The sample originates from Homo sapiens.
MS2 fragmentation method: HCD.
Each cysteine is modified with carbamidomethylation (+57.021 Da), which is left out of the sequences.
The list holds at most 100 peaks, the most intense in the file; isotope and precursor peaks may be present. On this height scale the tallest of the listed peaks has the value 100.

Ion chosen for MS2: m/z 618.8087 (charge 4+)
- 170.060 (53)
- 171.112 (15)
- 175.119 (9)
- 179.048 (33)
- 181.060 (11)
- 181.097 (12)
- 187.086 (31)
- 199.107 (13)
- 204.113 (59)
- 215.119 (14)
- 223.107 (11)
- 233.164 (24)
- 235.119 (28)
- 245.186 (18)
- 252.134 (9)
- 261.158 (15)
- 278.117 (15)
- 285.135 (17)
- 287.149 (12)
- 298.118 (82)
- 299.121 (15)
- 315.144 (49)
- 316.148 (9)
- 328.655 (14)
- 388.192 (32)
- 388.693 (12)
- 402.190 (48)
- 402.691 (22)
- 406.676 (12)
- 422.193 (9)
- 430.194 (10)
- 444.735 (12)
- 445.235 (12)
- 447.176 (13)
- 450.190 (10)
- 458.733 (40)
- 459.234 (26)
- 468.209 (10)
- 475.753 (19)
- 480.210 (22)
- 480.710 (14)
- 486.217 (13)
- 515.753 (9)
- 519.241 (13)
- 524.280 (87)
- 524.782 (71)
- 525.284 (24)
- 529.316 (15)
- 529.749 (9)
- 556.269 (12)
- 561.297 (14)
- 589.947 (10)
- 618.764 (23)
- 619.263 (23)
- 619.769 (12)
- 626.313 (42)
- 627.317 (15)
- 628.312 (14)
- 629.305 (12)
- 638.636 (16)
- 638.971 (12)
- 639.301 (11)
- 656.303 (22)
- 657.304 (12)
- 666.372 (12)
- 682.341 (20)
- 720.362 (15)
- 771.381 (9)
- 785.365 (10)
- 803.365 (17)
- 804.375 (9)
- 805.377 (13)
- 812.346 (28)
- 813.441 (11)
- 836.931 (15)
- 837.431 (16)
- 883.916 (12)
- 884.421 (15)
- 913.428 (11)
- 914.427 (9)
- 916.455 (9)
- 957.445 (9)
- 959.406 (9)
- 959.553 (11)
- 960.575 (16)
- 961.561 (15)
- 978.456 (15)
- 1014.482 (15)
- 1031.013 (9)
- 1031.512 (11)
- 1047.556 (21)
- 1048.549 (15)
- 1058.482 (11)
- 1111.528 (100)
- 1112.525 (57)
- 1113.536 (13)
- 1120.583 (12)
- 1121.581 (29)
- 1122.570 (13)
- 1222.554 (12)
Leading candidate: WQPTASEPVKDADPHFHHFLL (secure, 99%)
Modified residues: none | Monoisotopic mass: 2471.2022 Da | Cleavages seen: 9 of 20 | Protein match: Cytokine-like nuclear factor N-PAC (GLYR1, Q49A26) | Precursor neutral mass: 2471.206 Da
Identified fragments: y8++ 524.280; b2-NH3 298.118; y8++ isotope 524.782; b2 315.144; PVKDAD internal 626.313; y8++ 2nd isotope 525.284; PHFHH internal 656.303; y8 1047.556; y7++ 475.753; y2 245.186; y14++ isotope 837.431; PVKDAD internal isotope 627.317; y14++ 836.931; y4 529.316; b2-NH3 isotope 299.121; PTASE internal 486.217; a2 287.149; PHFHH internal isotope 657.304; y5 666.372; y18++ isotope 1031.512; y6 813.441; KDAD internal 430.194; y18++ 1031.013; b2 isotope 316.148; HFH internal 422.193